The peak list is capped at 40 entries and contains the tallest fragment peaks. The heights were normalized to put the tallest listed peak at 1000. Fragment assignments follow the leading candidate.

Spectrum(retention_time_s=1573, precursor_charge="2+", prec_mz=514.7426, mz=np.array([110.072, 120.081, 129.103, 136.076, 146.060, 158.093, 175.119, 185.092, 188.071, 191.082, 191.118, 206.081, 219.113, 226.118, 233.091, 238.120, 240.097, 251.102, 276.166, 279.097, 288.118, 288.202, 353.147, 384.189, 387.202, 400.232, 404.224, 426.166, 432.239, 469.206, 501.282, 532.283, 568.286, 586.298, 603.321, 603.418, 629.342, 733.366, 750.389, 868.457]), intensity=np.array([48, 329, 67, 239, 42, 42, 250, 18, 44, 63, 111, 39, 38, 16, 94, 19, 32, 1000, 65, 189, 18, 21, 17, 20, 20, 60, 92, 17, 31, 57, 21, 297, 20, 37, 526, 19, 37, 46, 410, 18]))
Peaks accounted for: 175.12 -> y1; 276.17 -> y2; 404.22 -> y3; 532.28 -> y4; 603.32 -> y5; 750.39 -> y6; 279.10 -> b2; 426.17 -> b3; 158.09 -> y1-NH3; 387.20 -> y3-NH3; 586.30 -> y5-NH3; 733.37 -> y6-NH3; 251.10 -> a2; 191.12 -> int. FA-CO; 219.11 -> int. FA; 120.08 -> F immonium; 136.08 -> Y immonium
Peptide call: DYFAQQTR
Match confidence: 99%
PTMs: none | Calculated monoisotopic mass: 1027.4723 Da | Mass error: -1.6 ppm | Intensity explained: 82% | Backbone bonds with an ion: 6 of 7 | Neutral mass: 1027.471 Da | Residues whose order the peaks leave open: D1-Y2

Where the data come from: Taxonomy: Homo sapiens. Fragmentation was carried out by HCD.